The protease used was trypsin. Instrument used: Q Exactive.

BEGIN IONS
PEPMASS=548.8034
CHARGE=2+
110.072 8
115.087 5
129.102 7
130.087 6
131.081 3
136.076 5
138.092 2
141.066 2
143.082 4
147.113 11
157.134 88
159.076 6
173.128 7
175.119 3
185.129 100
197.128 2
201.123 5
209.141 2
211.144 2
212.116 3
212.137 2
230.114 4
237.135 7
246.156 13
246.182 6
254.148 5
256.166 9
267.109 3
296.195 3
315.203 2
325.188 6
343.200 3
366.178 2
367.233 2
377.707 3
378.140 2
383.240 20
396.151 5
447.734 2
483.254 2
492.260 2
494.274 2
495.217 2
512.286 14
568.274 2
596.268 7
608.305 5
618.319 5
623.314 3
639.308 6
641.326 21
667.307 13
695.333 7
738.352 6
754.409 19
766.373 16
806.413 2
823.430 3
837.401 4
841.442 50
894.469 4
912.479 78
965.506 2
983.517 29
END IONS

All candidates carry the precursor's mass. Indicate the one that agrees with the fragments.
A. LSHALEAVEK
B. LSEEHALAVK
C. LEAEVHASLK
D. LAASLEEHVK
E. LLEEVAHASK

Selected: D, LAASLEEHVK. b and y ions matched: 4 for A, 7 for B, 4 for C, 14 for D and 3 for E.

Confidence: 99%
Interpreted peaks:
110.072 → Imm-H
115.087 → internal AA-CO
129.102 → y1-H2O
130.087 → y1-NH3
131.081 → internal AS-CO
141.066 → internal AS-H2O
143.082 → internal AA
147.113 → y1
157.134 → a2
159.076 → internal AS
173.128 → internal SL-CO
185.129 → b2
201.123 → internal SL
209.141 → internal HV-CO
230.114 → internal AAS
237.135 → internal HV
246.182 → y2
256.166 → b3
267.109 → internal EH
315.203 → a4
325.188 → b4-H2O
343.200 → b4
366.178 → internal EHV
377.707 → y6^2
378.140 → internal EEH-H2O
383.240 → y3
396.151 → internal EEH
447.734 → y8-H2O^2
483.254 → y9-H2O^2
492.260 → y9^2
494.274 → y4-H2O
495.217 → internal EEHV
512.286 → y4
623.314 → y5-H2O
641.326 → y5
754.409 → y6
823.430 → y7-H2O
841.442 → y7
894.469 → y8-H2O
912.479 → y8
965.506 → y9-H2O
983.517 → y9